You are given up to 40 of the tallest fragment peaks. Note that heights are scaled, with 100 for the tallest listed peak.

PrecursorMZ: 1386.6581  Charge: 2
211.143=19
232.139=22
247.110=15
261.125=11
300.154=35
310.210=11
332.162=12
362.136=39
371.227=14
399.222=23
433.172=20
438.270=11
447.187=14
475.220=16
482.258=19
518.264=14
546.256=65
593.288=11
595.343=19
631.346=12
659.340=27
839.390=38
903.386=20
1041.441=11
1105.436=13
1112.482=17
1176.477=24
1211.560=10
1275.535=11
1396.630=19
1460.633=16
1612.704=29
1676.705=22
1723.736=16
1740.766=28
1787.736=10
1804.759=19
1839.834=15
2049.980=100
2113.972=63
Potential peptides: {"ALDVM[+15.9949]IPLVQSEGQVASDM[+15.9949]YC[+45.9877]LVGR": 0.90}
Protein's organism: Canis lupus
Peak identities:
232.139  y2
593.288  y5
903.386  y7
1105.436  y9
1176.477  y10
1275.535  y11
1460.633  y13
1676.705  y15
1804.759  y16
2113.972  y19
300.154  b3
399.222  b4
546.256  b5
659.340  b6
839.390  y7-CH4SO
1041.441  y9-CH4SO
1112.482  y10-CH4SO
1396.630  y13-CH4SO
1612.704  y15-CH4SO
1740.766  y16-CH4SO
1787.736  y16-NH3
1839.834  y17-CH4SO
482.258  b5-CH4SO
595.343  b6-CH4SO
371.227  a4
518.264  a5
631.346  a6
211.143  internal-IP
247.110  internal-VM[+15.9949]
261.125  internal-M[+15.9949]I
310.210  internal-PLV
362.136  internal-DVM[+15.9949]
438.270  internal-PLVQ
475.220  internal-LDVM[+15.9949]

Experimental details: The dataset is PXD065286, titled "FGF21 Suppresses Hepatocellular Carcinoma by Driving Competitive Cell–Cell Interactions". Species sampled: Canis lupus familiaris. Sample conditions: strain: MDCK; material: cells; genotype: FLAG-tagged ASK1 stable expression with tetracycline-inducible Scrib shRNA; extract: biotin switch, anti-FLAG immunoprecipitation of ASK1, trypsin digest. The protease here was trypsin. Instrument = Q Exactive.